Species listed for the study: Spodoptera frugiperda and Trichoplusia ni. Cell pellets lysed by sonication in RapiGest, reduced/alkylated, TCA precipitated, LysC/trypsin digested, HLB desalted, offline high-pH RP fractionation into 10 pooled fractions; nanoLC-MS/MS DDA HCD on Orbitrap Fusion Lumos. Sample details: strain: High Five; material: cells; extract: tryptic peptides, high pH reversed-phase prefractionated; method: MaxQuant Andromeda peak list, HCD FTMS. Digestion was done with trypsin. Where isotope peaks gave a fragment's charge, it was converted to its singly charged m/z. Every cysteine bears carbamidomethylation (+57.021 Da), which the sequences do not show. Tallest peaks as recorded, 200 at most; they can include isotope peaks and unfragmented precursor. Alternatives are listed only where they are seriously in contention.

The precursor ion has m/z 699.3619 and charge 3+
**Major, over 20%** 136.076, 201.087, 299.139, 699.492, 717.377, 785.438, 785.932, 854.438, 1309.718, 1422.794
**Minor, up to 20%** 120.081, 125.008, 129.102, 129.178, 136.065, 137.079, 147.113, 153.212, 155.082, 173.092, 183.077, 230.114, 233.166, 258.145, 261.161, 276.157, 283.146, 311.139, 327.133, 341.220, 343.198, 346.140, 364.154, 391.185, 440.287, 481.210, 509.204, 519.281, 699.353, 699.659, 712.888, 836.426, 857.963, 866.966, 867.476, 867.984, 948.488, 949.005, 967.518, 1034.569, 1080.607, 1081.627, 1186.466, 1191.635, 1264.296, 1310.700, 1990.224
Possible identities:
1. EAYYFLTQLLHPTKDEK	near certain, 99%
Modified residues: none; Calculated mass: 2095.0626 Da; Precursor error: +0.6 ppm; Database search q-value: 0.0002; Organism: Trichoplusia ni
Identified fragments:
120.081,immonium F
129.102,y1-18
136.076,immonium Y
137.079,immonium Y iso1
147.113,y1
173.092,a2
183.077,b2-18
201.087,b2
230.114,internal TQ
233.166,internal FL-28
258.145,y2-18
261.161,internal FL
276.157,y2
283.146,internal YF-28
299.139,internal YY-28
311.139,internal YF
327.133,internal YY
343.198,internal LTQ
346.140,b3-18
364.154,b3
391.185,y3
509.204,b4-18
519.281,y4
717.377,y6
785.438,y13(2+)
836.426,y7-18
854.438,y7
857.963,y14-18(2+)
866.966,y14(2+)
867.476,y14(2+) iso1
867.984,y14(2+) iso2
948.488,y15(2+)
967.518,y8
1080.607,y9
1191.635,y10-17
1309.718,y11
1422.794,y12